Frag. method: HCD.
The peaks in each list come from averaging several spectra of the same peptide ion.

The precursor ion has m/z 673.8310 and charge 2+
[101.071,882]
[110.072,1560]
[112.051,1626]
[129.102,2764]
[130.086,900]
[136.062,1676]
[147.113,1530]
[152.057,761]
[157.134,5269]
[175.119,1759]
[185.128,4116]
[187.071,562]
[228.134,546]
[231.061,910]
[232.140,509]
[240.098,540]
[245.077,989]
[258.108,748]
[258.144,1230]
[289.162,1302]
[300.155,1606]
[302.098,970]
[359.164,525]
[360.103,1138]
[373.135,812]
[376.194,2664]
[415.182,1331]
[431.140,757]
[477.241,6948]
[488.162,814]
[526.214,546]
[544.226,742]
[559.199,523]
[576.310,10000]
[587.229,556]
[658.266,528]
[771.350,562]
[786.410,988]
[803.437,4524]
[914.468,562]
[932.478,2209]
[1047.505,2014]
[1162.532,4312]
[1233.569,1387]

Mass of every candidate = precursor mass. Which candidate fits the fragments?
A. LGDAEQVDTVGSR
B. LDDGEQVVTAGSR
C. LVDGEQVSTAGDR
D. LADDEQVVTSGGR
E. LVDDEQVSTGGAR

Chosen: D (LADDEQVVTSGGR). Matched fragment ions of the b and y series: 2 for A, 3 for B, 2 for C, 16 for D and 2 for E.

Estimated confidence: 99%
Matched peaks:
576.310 → y(6)
477.241 → y(5)
157.134 → a(2)
803.437 → y(8)
1162.532 → y(11)
185.128 → b(2)
376.194 → y(4)
932.478 → y(9)
1047.505 → y(10)
175.119 → y(1)
300.155 → b(3)
1233.569 → y(12)
415.182 → b(4)
289.162 → y(3)
360.103 → internal DDE
245.077 → internal DE
786.410 → y(8)-NH3
302.098 → internal ADD
231.061 → internal DD
101.071 → immonium Q
488.162 → internal DDEQ
373.135 → internal DEQ
431.140 → internal ADDE
258.108 → internal EQ
544.226 → b(5)
771.350 → b(7)
914.468 → y(9)-H2O
187.071 → internal AD
526.214 → b(5)-H2O
228.134 → internal QV
240.098 → internal EQ-H2O
359.164 → y(4)-NH3
232.140 → y(2)